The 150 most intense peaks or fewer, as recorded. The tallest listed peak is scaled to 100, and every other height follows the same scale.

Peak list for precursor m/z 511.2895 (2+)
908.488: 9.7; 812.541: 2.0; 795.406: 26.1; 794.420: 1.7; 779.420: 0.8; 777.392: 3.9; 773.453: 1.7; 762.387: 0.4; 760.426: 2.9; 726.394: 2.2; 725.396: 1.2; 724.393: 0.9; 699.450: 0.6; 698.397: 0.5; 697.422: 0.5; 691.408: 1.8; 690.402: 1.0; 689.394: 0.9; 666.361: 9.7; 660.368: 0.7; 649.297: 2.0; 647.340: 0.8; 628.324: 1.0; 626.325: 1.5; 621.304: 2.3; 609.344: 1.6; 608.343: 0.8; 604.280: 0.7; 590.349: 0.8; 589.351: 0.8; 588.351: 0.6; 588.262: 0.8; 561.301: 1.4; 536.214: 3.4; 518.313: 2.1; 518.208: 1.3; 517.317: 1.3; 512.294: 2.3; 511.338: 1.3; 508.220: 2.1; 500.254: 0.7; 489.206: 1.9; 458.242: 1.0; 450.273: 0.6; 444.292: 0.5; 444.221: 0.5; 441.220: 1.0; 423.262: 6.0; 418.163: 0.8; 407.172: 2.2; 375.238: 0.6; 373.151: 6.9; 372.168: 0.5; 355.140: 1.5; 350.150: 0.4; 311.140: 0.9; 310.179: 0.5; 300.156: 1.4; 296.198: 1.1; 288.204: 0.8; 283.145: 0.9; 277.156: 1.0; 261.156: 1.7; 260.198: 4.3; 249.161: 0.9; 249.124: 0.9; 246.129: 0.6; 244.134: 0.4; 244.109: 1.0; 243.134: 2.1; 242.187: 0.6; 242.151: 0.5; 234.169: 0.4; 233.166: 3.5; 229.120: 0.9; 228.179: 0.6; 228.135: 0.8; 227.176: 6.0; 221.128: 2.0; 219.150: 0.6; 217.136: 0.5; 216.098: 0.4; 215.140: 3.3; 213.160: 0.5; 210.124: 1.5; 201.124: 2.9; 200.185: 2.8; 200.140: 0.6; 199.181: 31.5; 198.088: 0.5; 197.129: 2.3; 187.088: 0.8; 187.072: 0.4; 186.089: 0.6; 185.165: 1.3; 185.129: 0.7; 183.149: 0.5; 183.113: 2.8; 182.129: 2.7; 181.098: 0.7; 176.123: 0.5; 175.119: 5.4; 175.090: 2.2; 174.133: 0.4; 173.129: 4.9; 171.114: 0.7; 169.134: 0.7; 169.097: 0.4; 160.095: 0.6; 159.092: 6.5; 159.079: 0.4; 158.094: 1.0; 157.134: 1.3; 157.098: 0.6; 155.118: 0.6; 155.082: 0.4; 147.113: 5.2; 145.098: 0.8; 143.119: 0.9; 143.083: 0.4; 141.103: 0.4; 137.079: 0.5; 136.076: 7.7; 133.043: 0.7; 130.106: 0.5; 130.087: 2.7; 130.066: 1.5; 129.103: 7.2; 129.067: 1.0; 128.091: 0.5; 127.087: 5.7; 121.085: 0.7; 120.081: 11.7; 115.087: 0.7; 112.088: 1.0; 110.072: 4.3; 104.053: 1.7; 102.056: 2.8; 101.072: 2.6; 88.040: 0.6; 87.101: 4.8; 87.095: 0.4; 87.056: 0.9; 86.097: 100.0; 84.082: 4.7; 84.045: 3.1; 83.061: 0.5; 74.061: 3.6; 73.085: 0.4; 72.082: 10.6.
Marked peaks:
* 147.113 = y1 +K
* 260.198 = y2 +L
* 423.262 = y3 +Y
* 609.344 = y4 +W
* 666.361 = y5 +G
* 795.406 = y6 +E
* 908.488 = y7 +I
* 227.176 = b2 +II
* 762.387 = b6
* 129.103 = y1-H2O
* 130.087 = y1-NH3
* 242.187 = y2-H2O
* 777.392 = y6-H2O
* 199.181 = a2
* 159.079 = internal-EG-CO
* 187.072 = internal-EG
* 215.140 = internal-IE-CO
* 243.134 = internal-IE
* 244.109 = internal-GW
* 249.161 = internal-YL-CO
* 277.156 = internal-YL
* 300.156 = internal-IEG
* 350.150 = internal-WY
* 355.140 = internal-EGW-H2O
* 373.151 = internal-EGW
* 407.172 = internal-GWY
* 536.214 = internal-EGWY
* 84.045 = immonium E-H2O
* 84.082 = immonium K-NH3
* 86.097 = immonium L/I
* 102.056 = immonium E
* 136.076 = immonium Y
* 159.092 = immonium W
* 87.101 = immonium L/I iso1
* 130.106 = y1-H2O iso1
* 137.079 = immonium Y iso1
* 160.095 = immonium W iso1
* 200.185 = a2 iso1
* 228.179 = b2 iso1
Candidate peptides:
1) IIEGWYLK, probability 0.99
Mods: none | Chemical formula: C51H76N10O12 | Calculated mass: 1020.5644 Da | Precursor mass error: +0.0 ppm | Bonds covered: 7 of 7 | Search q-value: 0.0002 | From protein: NH(3)-dependent NAD(+) synthetase (nadE, A0A7H8ULC2) | Measured neutral mass: 1020.564 Da

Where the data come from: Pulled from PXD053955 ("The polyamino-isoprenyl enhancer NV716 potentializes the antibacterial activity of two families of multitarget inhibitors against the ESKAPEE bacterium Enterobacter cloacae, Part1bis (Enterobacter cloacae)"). Taxon: Enterobacter cloacae. Sample conditions: strain: ATCC 23355; material: cell lysate; extract: streptavidin enrichment of click-labelled proteins. For digestion, trypsin was used. These spectra were measured on Q Exactive Plus. Where isotope peaks gave a fragment's charge, it was converted to its singly charged m/z.